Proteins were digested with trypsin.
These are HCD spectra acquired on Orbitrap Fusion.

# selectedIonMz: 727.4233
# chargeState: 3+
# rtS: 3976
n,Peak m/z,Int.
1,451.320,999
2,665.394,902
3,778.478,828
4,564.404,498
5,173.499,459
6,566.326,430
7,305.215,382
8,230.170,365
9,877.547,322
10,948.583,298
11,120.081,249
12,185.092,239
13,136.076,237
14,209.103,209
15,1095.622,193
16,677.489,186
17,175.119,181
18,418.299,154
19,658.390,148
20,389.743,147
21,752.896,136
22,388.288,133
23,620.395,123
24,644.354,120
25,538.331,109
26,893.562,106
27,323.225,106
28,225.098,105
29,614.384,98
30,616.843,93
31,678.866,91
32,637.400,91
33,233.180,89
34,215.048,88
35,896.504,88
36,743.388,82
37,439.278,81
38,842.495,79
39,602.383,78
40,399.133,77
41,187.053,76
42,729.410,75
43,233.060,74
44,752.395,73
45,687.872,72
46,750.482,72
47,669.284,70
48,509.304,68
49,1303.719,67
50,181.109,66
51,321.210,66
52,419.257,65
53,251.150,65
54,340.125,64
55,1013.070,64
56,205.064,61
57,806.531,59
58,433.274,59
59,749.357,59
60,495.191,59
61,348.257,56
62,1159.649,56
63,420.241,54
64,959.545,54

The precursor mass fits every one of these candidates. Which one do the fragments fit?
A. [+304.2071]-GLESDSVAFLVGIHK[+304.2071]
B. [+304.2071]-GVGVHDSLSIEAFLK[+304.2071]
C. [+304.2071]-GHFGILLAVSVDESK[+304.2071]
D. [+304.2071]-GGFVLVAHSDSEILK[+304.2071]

D. Matched fragment ions of the b and y series: 1 for A, 2 for B, 1 for C and 17 for D.

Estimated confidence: 99%
Peak identities: 451.32 y1 | 564.40 y2 | 677.49 y3 | 806.53 y4 | 893.56 y5 | 1095.62 y7 | 616.84 y8^2+ | 1303.72 y9 | 419.26 b2 | 566.33 b3 | 665.39 b4 | 778.48 b5 | 877.55 b6 | 948.58 b7 | 644.35 b10^2+ | 687.87 b11^2+ | 752.40 b12^2+ | 678.87 b11-18^2+ | 743.39 b12-18^2+ | 538.33 a3 | 637.40 a4 | 750.48 a5 | 181.11 internal AH-28 | 209.10 internal AH | 225.10 internal HS | 340.13 internal HSD | 120.08 imm(F) | 305.22 whole tag